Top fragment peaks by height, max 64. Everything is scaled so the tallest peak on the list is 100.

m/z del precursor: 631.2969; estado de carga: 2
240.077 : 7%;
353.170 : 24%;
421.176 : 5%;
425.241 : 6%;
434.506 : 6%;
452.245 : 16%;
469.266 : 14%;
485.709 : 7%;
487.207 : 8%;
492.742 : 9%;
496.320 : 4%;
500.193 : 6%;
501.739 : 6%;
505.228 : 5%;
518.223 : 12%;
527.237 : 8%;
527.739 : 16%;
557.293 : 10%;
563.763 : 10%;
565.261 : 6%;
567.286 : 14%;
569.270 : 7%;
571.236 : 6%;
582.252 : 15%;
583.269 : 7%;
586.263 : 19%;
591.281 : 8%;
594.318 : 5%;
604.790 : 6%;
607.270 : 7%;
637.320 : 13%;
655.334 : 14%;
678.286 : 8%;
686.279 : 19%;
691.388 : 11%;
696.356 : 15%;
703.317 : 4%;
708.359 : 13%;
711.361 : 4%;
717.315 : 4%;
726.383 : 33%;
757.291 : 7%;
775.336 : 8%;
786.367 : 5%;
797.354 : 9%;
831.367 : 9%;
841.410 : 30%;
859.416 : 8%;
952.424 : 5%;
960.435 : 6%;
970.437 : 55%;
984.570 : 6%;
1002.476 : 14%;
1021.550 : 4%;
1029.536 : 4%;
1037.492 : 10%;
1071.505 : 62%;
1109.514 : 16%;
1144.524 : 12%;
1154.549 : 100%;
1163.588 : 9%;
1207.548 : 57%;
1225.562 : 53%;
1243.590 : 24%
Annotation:
b4-NH3: 452.245
b5-NH3: 567.286
b6-H2O: 637.320
b6: 655.334
y7: 678.286
b7-H2O: 708.359
b7: 726.383
b8: 841.410
b9-H2O: 952.424
b9: 970.437
b10: 1071.505
b11-H2O: 1154.549
Plausible peptides:
#1 QQLVDAADETTA - secure
Molecular formula: C51H84N14O23 | Calculated mass: 1260.5834 Da | Precursor mass error: -3.3 ppm | Cleavages seen: 6 of 11 | Precursor neutral mass: 1260.579 Da | Order not fixed by the main ion series: Q1-D5, T11-A12

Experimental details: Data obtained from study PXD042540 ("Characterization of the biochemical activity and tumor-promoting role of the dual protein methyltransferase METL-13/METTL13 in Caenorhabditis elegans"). The sample was taken from Caenorhabditis elegans. Enzyme used for proteolysis: Glu-C.